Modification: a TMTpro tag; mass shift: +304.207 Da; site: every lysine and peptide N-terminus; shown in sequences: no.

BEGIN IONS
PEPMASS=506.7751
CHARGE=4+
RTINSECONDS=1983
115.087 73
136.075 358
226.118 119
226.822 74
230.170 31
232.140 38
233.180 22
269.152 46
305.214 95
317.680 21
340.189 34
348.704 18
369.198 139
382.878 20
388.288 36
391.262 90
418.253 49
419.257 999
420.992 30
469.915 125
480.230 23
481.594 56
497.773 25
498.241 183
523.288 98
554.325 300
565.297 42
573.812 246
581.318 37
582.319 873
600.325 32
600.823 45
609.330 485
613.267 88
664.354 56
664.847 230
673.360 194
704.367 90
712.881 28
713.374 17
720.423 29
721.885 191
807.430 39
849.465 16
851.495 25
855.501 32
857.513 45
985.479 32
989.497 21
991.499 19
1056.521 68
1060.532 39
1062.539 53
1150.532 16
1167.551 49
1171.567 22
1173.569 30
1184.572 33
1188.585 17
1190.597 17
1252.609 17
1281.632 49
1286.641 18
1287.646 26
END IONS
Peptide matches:
* NYPQATKDEHGR: very high
Formula: C75[13C]14H140N22[15N]4O27
Mass error: -1.0 ppm
Intensity explained: 79%
Bond coverage: 10 of 11
Residues whose order the peaks leave open: G11-R12
Explained peaks:
136.075 → immonium Y
226.118 → internal PQ
232.140 → y2
305.214 → tag ion
369.198 → y3
382.878 → y7^3
391.262 → a1
419.257 → b1
480.230 → y4-H2O
481.594 → y10^3
498.241 → y4
523.288 → y6^2
554.325 → a2
565.297 → b2-NH3
573.812 → y7^2
582.319 → b2
600.325 → y8-H2O^2
600.823 → y8-NH3^2
609.330 → y8^2
613.267 → y5
664.354 → y9-H2O^2
664.847 → y9-NH3^2
673.360 → y9^2
712.881 → y10-H2O^2
713.374 → y10-NH3^2
720.423 → internal ATKD
721.885 → y10^2
807.430 → b4

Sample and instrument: The sample analysed here came from Bdellovibrio bacteriovorus HD100. Digested with trypsin. Instrument used: Orbitrap Fusion Lumos.